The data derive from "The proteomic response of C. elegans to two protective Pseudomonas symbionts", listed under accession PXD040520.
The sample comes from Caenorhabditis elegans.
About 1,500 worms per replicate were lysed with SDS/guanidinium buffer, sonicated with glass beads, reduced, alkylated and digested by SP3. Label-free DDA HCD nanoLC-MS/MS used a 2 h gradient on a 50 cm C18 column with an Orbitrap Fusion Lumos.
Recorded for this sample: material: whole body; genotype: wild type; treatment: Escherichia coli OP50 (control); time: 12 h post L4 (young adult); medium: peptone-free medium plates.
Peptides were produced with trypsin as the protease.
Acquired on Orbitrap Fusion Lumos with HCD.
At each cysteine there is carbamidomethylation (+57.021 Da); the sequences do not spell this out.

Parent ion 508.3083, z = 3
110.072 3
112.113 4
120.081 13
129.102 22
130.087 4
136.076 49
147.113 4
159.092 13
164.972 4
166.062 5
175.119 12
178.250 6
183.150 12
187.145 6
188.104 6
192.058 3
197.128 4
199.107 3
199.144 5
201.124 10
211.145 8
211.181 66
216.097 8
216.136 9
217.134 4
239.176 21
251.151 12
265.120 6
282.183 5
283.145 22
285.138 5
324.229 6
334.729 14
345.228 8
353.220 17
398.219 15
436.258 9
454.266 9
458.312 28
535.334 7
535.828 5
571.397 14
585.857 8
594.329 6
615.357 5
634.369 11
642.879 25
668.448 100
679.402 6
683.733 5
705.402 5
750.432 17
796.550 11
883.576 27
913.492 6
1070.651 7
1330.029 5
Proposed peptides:
* [Delta:H(2)C(2)]-LVNTWSKPIIIGR, high, 85%
Calculated mass: 1521.9031 Da; Precursor error: -0.0 ppm; Explained intensity: 60%; Precursor neutral mass: 1521.903 Da; Order not shown by the fragments: L1-V2, I11-G12
Peak labels: {"112.113": "a1", "159.092": "W immonium", "175.119": "y1", "183.150": "internal PI-28", "211.145": "internal PI", "211.181": "a2", "216.136": "internal SK", "239.176": "b2", "324.229": "internal PII", "334.729": "y6^2", "345.228": "y3", "353.220": "b3", "436.258": "b4-18", "454.266": "b4", "458.312": "y4", "535.334": "y9^2", "571.397": "y5", "585.857": "y10^2", "634.369": "y11-17^2", "642.879": "y11^2", "668.448": "y6", "796.550": "y7", "883.576": "y8"}